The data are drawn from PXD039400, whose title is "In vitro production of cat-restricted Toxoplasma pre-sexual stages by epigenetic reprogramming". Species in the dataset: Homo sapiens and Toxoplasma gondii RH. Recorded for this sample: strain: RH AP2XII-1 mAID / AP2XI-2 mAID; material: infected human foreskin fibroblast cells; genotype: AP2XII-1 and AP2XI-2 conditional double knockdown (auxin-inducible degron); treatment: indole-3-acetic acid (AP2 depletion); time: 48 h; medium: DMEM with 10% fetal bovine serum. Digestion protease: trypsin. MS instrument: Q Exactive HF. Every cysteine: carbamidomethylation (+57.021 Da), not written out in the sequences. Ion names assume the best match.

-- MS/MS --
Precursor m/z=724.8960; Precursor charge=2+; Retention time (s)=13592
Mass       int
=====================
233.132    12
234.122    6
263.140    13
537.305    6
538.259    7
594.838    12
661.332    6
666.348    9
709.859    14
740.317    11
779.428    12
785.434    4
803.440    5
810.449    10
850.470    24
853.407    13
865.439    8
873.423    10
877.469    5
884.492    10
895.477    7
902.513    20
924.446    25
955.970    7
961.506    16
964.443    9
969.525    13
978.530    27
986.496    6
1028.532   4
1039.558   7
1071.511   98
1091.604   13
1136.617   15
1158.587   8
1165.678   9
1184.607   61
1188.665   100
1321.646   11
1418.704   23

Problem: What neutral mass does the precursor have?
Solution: Using (m/z − 1.00728) × 2, the mass is 1447.777 Da.

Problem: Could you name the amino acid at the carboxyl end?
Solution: Lysine, symbol K.

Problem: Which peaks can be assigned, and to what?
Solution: 233.132 [a(2)]; 537.305 [y(5)]; 594.838 [y(11) 2+]; 666.348 [y(6)]; 779.428 [y(7)]; 850.470 [y(8)]; 961.506 [y(9)-NH3]; 978.530 [y(9)]; 1091.604 [y(10)]; 1188.665 [y(11)]

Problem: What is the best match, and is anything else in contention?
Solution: M(ox)LPLQALETAAFK - 0.99
Probable co-eluting peptide: NFYELSPHIFALSDEAYR, charge 3, m/z 724.69; its peaks: 853.407 [y(7)]; 924.446 [y(8)]; 1071.511 [y(9)]; 1184.607 [y(10)]; 1418.704 [y(12)]